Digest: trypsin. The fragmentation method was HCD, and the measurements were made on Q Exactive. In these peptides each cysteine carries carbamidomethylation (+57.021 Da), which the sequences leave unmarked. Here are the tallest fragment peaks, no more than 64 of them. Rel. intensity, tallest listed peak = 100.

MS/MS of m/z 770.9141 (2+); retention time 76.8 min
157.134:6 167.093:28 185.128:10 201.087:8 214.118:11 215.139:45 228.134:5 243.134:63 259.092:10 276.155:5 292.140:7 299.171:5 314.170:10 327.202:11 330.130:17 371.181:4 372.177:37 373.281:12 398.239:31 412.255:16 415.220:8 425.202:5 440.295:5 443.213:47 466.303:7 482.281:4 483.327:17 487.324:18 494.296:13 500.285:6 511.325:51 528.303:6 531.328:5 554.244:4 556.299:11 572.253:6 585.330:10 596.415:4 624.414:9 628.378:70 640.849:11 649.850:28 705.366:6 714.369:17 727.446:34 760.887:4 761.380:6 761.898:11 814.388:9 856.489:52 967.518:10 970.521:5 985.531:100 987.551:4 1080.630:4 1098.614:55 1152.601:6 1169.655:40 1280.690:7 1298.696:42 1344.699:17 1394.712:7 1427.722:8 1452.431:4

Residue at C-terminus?
Lysine (K).

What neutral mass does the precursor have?
1539.814 Da = 2 × (m/z − 1.00728).

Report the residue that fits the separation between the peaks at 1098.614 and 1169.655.
Observed difference: 71.041. Matching residue: alanine (A). Residue mass: 71.037.

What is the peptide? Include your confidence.
IEEALEEVPRVEK
Probability: 99%

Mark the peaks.
int. AL-CO: 157.13
int. AL: 185.13
int. EA: 201.09
a2: 215.14
b2: 243.13
int. EE: 259.09
y2: 276.16
int. EAL: 314.17
int. EEA: 330.13
b3: 372.18
a4: 415.22
b4-H2O: 425.20
b4: 443.21
a5: 528.30
y4: 531.33
b5: 556.30
y10(2+): 585.33
y5: 628.38
y11-H2O(2+): 640.85
y11(2+): 649.85
y12-H2O(2+): 705.37
y12(2+): 714.37
y6: 727.45
b7: 814.39
y7: 856.49
y8-H2O: 967.52
y8: 985.53
y9: 1098.61
y10: 1169.66
y11-H2O: 1280.69
y11: 1298.70
b12: 1394.71

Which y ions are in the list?
y2, y4, y5, y6, y7, y8, y9, y10, y11 and y12.

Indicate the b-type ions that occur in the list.
b2, b3, b4, b5, b7 and b12.

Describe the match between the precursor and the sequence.
We calculate m/z 770.9145, so the error is -0.5 ppm.

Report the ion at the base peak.
At m/z 985.531 the ion is y8, which denotes the last 8 residues (EEVPRVEK), charge 1+.